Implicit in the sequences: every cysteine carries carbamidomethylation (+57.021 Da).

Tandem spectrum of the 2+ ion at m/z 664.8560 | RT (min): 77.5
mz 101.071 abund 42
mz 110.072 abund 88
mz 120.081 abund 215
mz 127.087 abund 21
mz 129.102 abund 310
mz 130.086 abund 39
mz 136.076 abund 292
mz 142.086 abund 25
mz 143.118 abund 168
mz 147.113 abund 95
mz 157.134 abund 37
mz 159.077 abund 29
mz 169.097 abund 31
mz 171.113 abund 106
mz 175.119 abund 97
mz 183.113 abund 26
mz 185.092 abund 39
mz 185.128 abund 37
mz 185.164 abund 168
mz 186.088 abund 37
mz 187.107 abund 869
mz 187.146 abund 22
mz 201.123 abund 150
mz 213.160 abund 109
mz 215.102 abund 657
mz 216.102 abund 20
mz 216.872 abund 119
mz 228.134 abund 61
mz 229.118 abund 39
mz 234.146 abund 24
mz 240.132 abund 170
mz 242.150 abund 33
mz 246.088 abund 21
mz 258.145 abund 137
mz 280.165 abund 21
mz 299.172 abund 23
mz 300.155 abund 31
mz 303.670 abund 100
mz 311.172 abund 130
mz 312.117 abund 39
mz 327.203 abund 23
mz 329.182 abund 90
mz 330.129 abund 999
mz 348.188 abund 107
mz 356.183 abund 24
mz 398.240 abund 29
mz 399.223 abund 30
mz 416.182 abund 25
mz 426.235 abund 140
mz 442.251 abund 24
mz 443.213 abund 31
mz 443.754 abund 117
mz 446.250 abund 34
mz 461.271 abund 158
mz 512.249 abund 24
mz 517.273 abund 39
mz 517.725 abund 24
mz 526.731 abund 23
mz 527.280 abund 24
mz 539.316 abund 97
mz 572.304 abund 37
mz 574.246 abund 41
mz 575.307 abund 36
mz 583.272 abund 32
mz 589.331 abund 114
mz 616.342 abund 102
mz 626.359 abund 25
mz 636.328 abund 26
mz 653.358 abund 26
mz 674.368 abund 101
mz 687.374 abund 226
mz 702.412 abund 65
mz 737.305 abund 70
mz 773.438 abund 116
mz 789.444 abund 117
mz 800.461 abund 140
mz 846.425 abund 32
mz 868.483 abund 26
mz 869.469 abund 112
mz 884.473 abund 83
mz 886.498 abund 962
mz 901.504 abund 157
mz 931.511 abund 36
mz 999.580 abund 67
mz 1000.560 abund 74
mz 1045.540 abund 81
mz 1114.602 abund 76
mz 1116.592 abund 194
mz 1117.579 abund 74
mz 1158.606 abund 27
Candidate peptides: {"DVDLPSLQLNSK": 0.99}
Monoisotopic mass: 1327.6983 Da
Precursor error: -0.7 ppm
Matched intensity: 59%
Backbone bonds with an ion: 10 of 11
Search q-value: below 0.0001
Protein's organism: Streptococcus mutans
Measured neutral mass: 1327.697 Da
Annotation: 147.113 = y1, 234.146 = y2, 348.188 = y3, 461.271 = y4, 589.331 = y5, 702.412 = y6, 789.444 = y7, 886.498 = y8, 443.754 = y8 2+, 999.580 = y9, 1114.602 = y10, 215.102 = b2, 330.129 = b3, 443.213 = b4, 129.102 = y1-H2O, 130.086 = y1-NH3, 572.304 = y5-NH3, 868.483 = y8-H2O, 869.469 = y8-NH3, 312.117 = b3-H2O, 187.107 = a2, 183.113 = internal SL-H2O, 185.092 = internal PS, 201.123 = internal SL, 228.134 = internal LN, 229.118 = internal DL, 242.150 = internal LQ, 311.172 = internal SLQ-H2O, 329.182 = internal SLQ, 426.235 = internal PSLQ, 539.316 = internal PSLQL, 653.358 = internal PSLQLN, 101.071 = imm. Q
Probably co-isolated: LVANMLAVAGVDR/2 at m/z 664.87, with 175.119 = y1, 213.160 = b2, 398.240 = b4, 517.273 = y5, 616.342 = y6, 687.374 = y7, 800.461 = y8, 1045.540 = y10

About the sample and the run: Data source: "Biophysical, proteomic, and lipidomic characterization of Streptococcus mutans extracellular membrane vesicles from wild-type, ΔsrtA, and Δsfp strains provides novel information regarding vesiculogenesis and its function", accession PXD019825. Derived from Streptococcus mutans serotype C. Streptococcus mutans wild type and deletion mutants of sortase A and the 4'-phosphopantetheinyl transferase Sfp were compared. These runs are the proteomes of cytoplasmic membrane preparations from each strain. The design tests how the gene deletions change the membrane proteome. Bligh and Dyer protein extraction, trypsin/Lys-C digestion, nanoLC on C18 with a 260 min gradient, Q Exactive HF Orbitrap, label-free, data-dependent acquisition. Sample details: material: cytoplasmic membrane; medium: Terleckyj defined medium; genotype: wild type. Peptides were produced with trypsin as the protease. Data were collected on Q Exactive HF.